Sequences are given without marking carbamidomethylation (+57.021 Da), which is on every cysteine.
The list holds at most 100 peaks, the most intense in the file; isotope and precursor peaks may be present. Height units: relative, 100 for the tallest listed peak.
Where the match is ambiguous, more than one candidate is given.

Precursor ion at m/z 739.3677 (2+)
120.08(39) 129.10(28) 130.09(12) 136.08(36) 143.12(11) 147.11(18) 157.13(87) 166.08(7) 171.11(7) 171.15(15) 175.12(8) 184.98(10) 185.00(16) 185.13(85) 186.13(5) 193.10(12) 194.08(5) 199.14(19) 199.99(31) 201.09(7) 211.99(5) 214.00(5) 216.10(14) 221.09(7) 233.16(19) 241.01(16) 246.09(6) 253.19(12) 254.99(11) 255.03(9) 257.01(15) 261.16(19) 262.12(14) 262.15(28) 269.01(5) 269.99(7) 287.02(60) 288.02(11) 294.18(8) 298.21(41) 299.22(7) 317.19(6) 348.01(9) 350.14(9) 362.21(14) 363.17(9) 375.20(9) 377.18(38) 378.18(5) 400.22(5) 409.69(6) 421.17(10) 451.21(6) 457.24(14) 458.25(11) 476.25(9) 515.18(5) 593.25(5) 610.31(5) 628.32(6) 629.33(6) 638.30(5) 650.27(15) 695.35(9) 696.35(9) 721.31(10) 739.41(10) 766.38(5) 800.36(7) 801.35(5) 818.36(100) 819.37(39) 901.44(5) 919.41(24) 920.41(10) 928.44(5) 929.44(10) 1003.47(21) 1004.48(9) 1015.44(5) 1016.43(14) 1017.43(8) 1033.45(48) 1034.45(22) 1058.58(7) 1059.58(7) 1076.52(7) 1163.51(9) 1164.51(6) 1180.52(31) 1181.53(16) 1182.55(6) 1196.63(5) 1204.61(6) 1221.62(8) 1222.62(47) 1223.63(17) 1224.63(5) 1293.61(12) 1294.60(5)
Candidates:
- AILFNTPAGTDDRS: 99%
Mods: none; Chemical formula: C63H100N18O23; Theoretical neutral mass: 1476.7209 Da; Error: -0.0 ppm; Intensity explained: 52%; Backbone bonds with an ion: 10 of 13; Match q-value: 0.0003; Observed mass: 1476.721 Da; Order not fixed by the main ion series: A1-I2, T10-D11, R13-S14
Identified fragments:
- 262.15: y2
- 377.18: y3
- 593.25: y5
- 650.27: y6
- 721.31: y7
- 818.36: y8
- 409.69: y8++
- 919.41: y9
- 1033.45: y10
- 1180.52: y11
- 1293.61: y12
- 185.13: b2
- 298.21: b3
- 451.21: y9-H2O++
- 1015.44: y10-H2O
- 1016.43: y10-NH3
- 638.30: y12-H2O++
- 157.13: a2
- 216.10: int(NT)
- 233.16: int(LF-CO)
- 261.16: int(LF)
- 262.12: int(FN)
- 363.17: int(FNT)
- 375.20: int(LFN)
- 476.25: int(LFNT)
- 120.08: imm(F)
- 186.13: b2 isotope
- 299.22: b3 isotope
- 378.18: y3 isotope
- 819.37: y8 isotope
- 920.41: y9 isotope
- 1017.43: y10-NH3 isotope
- 1034.45: y10 isotope
- 1181.53: y11 isotope
- 1294.60: y12 isotope

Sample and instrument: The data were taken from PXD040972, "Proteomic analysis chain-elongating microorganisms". Sample conditions: organism: Clostridium kluyveri-dominated enrichment culture; material: cell pellet; medium: mineral medium. The digest was prepared with trypsin. Fragment spectra were generated by HCD and measured on Q Exactive.